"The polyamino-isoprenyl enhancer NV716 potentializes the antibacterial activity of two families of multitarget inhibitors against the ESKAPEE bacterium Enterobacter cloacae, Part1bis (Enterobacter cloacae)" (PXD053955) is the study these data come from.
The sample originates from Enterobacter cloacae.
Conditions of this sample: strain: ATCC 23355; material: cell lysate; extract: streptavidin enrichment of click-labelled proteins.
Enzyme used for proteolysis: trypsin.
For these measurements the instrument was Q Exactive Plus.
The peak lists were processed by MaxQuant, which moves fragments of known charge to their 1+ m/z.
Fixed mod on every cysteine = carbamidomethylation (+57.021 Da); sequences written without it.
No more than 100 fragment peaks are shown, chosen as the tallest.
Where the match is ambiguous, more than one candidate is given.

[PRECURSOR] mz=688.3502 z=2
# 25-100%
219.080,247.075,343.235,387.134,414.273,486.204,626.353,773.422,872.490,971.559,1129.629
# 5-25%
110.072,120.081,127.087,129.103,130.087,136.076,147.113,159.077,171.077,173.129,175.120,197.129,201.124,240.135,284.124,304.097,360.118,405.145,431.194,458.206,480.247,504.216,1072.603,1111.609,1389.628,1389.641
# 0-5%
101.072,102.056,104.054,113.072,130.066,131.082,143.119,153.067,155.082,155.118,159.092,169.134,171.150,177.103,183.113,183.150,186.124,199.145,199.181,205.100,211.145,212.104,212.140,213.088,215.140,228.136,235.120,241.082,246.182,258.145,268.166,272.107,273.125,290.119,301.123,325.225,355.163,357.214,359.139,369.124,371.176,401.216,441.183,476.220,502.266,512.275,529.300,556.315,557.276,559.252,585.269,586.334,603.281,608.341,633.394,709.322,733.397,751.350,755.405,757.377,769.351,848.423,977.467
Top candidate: DMGTVVFPDAPVK [99%]
Elemental formula: C62H98N14O19S | Calculated monoisotopic mass: 1374.6853 Da | Share of listed intensity explained: 81% | Bond coverage: 11 of 12 | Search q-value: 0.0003 | From protein: Cytidylate kinase (cmk, A0A330GGU2) | Residues: 132-144 | Organism: Enterobacter cloacae | Order taken from the database: D1-M2
Peak identities: 872.490 y8 | 626.353 y6 | 773.422 y7 | 219.080 a2 | 387.134 b4-H2O | 343.235 y3 | 414.273 y4 | 971.559 y9 | 247.075 b2 | 486.204 b5-H2O | 1129.629 y11 | 405.145 b4 | 304.097 b3 | 120.081 imm F | 240.135 int. GTV-H2O | 147.113 y1 | 129.103 y1-H2O | 284.124 int. PDA | 431.194 int. FPDA | 1072.603 y10 | 504.216 b5 | 159.077 int. GT | 173.129 int. TV-CO | 1111.609 y11-H2O | 201.124 int. TV | 197.129 int. PV | 130.087 y1-NH3 | 480.247 int. PDAPV | 104.054 imm M | 585.269 b6-H2O | 258.145 int. GTV | 272.107 int. MGT-H2O | 529.300 y5 | 755.405 y7-H2O | 169.134 int. PV-CO | 171.150 int. VV-CO | 268.166 int. APV | 357.214 int. GTVV | 325.225 y3-H2O | 608.341 y6-H2O | 290.119 int. MGT | 246.182 y2 | 183.113 int. TV-H2O | 603.281 b6 | 213.088 int. PD | 199.145 int. VV | 476.220 a5 | 512.275 y5-NH3 | 131.082 int. GT-CO | 556.315 y11-H2O^2